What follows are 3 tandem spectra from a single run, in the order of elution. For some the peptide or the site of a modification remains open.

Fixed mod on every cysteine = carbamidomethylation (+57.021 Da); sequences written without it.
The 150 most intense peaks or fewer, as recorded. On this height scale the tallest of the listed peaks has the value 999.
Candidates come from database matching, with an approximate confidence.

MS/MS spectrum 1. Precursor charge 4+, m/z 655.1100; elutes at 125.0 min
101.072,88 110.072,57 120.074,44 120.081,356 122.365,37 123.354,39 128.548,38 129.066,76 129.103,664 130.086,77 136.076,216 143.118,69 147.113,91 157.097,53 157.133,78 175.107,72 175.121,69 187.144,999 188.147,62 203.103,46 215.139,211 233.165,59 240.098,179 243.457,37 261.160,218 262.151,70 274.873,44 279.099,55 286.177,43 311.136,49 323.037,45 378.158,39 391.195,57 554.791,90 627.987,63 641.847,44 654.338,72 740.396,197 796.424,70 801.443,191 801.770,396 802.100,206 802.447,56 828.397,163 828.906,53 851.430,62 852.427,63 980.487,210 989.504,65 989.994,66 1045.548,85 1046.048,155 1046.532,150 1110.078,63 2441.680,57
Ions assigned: {"101.072": "imm. Q", "120.081": "imm. F", "175.121": "y1", "187.144": "a2", "188.147": "a2+i", "215.139": "b2", "262.151": "y2", "286.177": "b3", "391.195": "y3", "554.791": "y9^2", "740.396": "y18^3", "796.424": "y13^2", "801.770": "y20^3", "802.100": "y20^3+i", "851.430": "y7", "852.427": "y7+i", "980.487": "y8", "989.504": "y16^2", "1046.048": "y17^2", "1110.078": "y18^2"}
Shortlist:
1. TLALKLQ[Deamidated]EQEQLLKEGFQKESR, probability 50%
2. TLALKLQEQ[Deamidated]EQLLKEGFQKESR, probability 45%
The site of the modification is ambiguous.

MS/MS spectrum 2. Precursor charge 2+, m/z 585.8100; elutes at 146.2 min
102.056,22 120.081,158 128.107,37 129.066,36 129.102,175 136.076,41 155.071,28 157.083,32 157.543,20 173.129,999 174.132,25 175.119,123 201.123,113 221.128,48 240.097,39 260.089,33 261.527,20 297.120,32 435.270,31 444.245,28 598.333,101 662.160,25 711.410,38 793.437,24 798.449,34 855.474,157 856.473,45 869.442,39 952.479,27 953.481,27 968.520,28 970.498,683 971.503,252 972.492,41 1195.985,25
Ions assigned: {"120.081": "imm. F", "136.076": "imm. Y", "173.129": "a2", "174.132": "a2+i", "175.119": "y1", "201.123": "b2", "260.089": "int(N[Deamidated]GS)", "435.270": "y3", "598.333": "y4", "711.410": "y5", "798.449": "y6", "855.474": "y7", "856.473": "y7+i", "952.479": "y8-H2O", "953.481": "y8-H2O+i", "970.498": "y8", "971.503": "y8+i"}
Shortlist:
1. SIN[Deamidated]GSLYIFR, probability 99%
Error: -2.2 ppm

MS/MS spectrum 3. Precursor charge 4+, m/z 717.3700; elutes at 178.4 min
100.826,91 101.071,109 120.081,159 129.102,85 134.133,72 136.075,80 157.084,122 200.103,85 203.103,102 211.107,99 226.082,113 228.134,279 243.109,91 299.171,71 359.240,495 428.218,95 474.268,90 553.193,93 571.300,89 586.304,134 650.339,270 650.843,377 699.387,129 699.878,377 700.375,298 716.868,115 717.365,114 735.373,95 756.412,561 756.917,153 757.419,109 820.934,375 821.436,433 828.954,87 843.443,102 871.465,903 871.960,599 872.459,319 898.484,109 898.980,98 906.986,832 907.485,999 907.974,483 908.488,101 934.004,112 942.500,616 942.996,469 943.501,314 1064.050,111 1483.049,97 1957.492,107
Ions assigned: {"101.071": "imm. Q", "200.103": "int(QA)", "211.107": "b2-NH3", "228.134": "b2", "299.171": "int(VQA)", "359.240": "y3", "428.218": "b4", "474.268": "y4", "586.304": "y11^2", "650.339": "y12^2", "650.843": "y12^2+i", "699.387": "y6", "699.878": "y13^2", "700.375": "y13^2+i", "756.412": "y14^2", "756.917": "y14^2+i", "757.419": "y14^2+2i", "820.934": "y15^2", "821.436": "y15^2+i", "871.465": "y16^2", "871.960": "y16^2+i", "872.459": "y16^2+2i", "898.484": "y17-NH3^2", "898.980": "y17-NH3^2+i", "906.986": "y17^2", "907.485": "y17^2+i", "934.004": "y18-NH3^2", "942.500": "y18^2", "942.996": "y18^2+i", "943.501": "y18^2+2i", "1064.050": "y20^2"}
Shortlist:
1. LNEAAAGLN[Deamidated]QAATELVQASRGTPQDLAR, probability 70%
2. LNEAAAGLNQ[Deamidated]AATELVQASRGTPQDLAR, probability 30%
The site of the modification is ambiguous.

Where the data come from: Organism(s): Homo sapiens. Proteolytic enzyme: trypsin. Fragmented by HCD.